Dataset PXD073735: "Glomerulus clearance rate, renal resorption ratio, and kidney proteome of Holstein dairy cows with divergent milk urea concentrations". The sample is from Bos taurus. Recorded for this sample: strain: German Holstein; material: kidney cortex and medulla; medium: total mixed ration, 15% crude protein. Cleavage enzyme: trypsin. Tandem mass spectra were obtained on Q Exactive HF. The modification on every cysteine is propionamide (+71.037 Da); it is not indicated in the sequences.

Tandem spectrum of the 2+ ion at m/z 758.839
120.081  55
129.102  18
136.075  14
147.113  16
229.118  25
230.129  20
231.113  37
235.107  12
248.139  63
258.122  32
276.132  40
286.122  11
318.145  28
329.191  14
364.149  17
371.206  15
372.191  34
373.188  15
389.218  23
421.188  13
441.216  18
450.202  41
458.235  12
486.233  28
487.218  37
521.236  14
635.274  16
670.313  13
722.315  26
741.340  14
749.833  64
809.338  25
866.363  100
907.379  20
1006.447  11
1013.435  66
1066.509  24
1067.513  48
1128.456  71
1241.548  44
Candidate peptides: {"QFLDFGSSNACEK": 0.99}
Formula: C65H97N17O23S; Calculated mass: 1515.6664 Da; Bond coverage: 11 of 12; Measured neutral mass: 1515.663 Da
Peaks accounted for: 866.363 -> y8+, 1128.456 -> y10+, 1013.435 -> y9+, 749.833 -> parent-H2O++, 248.139 -> a2+, 120.081 -> imm(F), 1241.548 -> b11+, 450.202 -> y3+, 276.132 -> b2+, 487.218 -> b4-NH3+, 372.191 -> b3-NH3+, 258.122 -> b2-H2O+, 486.233 -> b4-H2O+, 722.315 -> y6+, 229.118 -> internal LD, 809.338 -> y7+, 389.218 -> b3+, 129.102 -> y1-H2O+, 147.113 -> y1+, 635.274 -> y5+, 371.206 -> b3-H2O+, 521.236 -> y4+